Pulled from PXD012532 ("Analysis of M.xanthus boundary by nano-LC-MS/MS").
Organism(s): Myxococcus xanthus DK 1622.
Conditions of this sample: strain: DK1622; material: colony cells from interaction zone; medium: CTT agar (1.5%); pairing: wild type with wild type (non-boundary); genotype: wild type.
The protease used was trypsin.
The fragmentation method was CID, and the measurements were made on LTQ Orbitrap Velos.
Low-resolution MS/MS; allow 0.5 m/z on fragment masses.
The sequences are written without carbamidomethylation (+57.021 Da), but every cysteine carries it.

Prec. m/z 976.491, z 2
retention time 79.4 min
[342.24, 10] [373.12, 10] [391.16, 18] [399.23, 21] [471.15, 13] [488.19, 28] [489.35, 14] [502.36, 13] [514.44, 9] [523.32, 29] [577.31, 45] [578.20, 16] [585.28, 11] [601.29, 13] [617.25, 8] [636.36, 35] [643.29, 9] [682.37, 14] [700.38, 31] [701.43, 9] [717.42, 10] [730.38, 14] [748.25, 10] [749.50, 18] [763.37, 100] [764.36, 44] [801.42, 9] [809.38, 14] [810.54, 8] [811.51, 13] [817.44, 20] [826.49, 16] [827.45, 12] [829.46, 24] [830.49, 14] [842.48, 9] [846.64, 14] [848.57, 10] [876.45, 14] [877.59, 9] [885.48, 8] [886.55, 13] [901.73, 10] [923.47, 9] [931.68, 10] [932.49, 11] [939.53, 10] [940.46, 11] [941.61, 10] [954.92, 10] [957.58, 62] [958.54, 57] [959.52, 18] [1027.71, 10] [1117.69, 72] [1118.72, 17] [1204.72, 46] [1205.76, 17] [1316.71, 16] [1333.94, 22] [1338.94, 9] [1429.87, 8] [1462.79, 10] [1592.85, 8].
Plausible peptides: {"LFAGTEESPGDVILYQGR": "very high, 99%"}
Molecular formula: C87H134N22O29 | Explained intensity: 30% | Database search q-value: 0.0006 | Protein: Inosine-5'-monophosphate dehydrogenase (guaB, Q1D5W4) | Species: Myxococcus xanthus | Observed mass: 1950.967 Da | Stretches of unproven order: L1-F2, A3-T5, G10-D11, Q16-R18
What each peak is:
| m/z | ion |
|---|---|
| 523.32 | y4 |
| 636.36 | y5 |
| 749.50 | y6 |
| 848.57 | y7 |
| 1117.69 | y10 |
| 1204.72 | y11 |
| 1462.79 | y13 |
| 846.64 | y16 2+ |
| 932.49 | b9 |
| 1316.71 | b13 |
| 1429.87 | b14 |
| 1592.85 | b15 |
| 342.24 | y3-H2O |
| 601.29 | b6-H2O |
| 730.38 | b7-H2O |
| 817.44 | b8-H2O |
| 1118.72 | y10 isotope |
| 1205.76 | y11 isotope |